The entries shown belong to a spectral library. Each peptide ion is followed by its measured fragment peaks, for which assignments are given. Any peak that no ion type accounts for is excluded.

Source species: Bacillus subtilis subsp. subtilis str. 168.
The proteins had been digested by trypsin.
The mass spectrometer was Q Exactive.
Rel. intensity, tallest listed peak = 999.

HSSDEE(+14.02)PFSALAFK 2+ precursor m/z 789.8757
102.056 -- 16 <imm(E)>
110.072 -- 999 <imm(H)>
120.081 -- 162 <imm(F)>
129.102 -- 240 <y1-H2O>
130.087 -- 130 <y1-NH3>
147.113 -- 264 <y1>
197.103 -- 74 <a2>
207.088 -- 66 <b2-H2O>
217.135 -- 30 <internal PF-CO>
225.098 -- 394 <b2>
245.129 -- 14 <internal PF>
276.172 -- 16 <y2-H2O>
294.122 -- 17 <b3-H2O>
294.182 -- 219 <y2>
314.149 -- 46 <internal PFS-H2O>
332.159 -- 30 <internal PFS>
343.195 -- 15 <internal SALA>
365.219 -- 90 <y3>
403.199 -- 26 <internal PFSA>
409.147 -- 16 <b4-H2O>
427.156 -- 56 <b4>
478.302 -- 57 <y4>
542.220 -- 27 <b10-H2O(2+)>
549.337 -- 27 <y5>
556.197 -- 44 <b5>
587.319 -- 28 <internal PFSALA>
636.371 -- 46 <y6>
671.260 -- 15 <a6>
681.246 -- 34 <b6-H2O>
699.253 -- 185 <b6>
780.866 -- 24 <precursor-H2O(2+)>
880.491 -- 170 <y8>
1012.399 -- 36 <b9-H2O>
1023.548 -- 26 <y9>
1083.436 -- 38 <b10-H2O>
1101.444 -- 120 <b10>
1214.530 -- 48 <b11>
1354.643 -- 102 <y12>
1441.678 -- 94 <y13>
Match confidence: 90%